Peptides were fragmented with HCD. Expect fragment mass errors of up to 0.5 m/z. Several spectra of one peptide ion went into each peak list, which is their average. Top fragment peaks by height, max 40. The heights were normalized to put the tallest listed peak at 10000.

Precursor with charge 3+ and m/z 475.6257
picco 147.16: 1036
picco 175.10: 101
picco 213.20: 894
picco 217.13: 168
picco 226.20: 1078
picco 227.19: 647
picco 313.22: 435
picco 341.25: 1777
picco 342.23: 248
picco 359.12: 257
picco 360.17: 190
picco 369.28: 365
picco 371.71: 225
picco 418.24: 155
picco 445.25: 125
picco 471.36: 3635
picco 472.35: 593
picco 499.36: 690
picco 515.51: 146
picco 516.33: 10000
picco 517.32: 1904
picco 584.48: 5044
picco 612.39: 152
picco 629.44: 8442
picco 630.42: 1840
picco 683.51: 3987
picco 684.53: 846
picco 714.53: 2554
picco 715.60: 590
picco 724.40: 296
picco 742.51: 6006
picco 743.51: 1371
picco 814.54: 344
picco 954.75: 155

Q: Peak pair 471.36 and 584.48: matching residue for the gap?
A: The interval measures 113.12 and matches leucine or isoleucine (L/I), residue mass 113.08.

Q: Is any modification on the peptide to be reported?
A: None to report.

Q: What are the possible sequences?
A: RPFDLLVIINPK (0.99)

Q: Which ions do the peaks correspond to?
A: b4 (516.33), b5 (629.44), b6 (742.51), y5 (584.48), y6 (683.51), y4 (471.36), a6 (714.53), b4 isotope (517.32), b5 isotope (630.42), y3-NH3 (341.25), b6 isotope (743.51), a2 or y2-H2O (226.20), y1 (147.16), y6 isotope (684.53), b4-NH3 (499.36), y4 isotope (472.35), b6-H2O (724.40), b6++ (371.71)

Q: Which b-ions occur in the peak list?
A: b4, b5 and b6.